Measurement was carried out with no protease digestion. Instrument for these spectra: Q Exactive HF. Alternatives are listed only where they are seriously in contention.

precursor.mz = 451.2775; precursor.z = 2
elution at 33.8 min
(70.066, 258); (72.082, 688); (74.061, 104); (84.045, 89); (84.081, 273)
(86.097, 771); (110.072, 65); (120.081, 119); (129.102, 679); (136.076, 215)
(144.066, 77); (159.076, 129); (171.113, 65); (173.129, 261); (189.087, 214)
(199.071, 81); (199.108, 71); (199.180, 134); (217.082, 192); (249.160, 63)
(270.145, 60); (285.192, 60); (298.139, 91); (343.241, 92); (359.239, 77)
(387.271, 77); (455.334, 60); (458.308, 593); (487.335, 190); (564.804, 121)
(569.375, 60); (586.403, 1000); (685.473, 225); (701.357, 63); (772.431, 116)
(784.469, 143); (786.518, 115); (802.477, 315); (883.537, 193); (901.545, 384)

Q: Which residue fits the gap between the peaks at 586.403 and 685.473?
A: Gap of 99.070 observed, consistent with residue mass 99.068 for valine (V).

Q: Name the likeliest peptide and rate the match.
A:
1. DTVKALRV | firm

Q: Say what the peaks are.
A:
387.271  y3
458.308  y4
586.403  y5
685.473  y6
343.241  y6++
786.518  y7
217.082  b2
784.469  b7
569.375  y5-NH3
285.192  y5-NH3++
199.071  b2-H2O
298.139  b3-H2O
189.087  a2
901.545  p
72.082  immonium V
74.061  immonium T
84.081  immonium K-NH3
86.097  immonium L/I

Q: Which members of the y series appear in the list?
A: y3, y4, y5, y6 and y7.

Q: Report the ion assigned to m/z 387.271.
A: Assignment for m/z 387.271: y3, i.e. the last 3 residues (LRV), charge 1+.

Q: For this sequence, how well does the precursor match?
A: Using the theoretical m/z of 451.2769, one obtains an error of +1.3 ppm.

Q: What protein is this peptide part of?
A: Monocyte differentiation antigen CD14 (CD14, P08571), residues 84 to 91.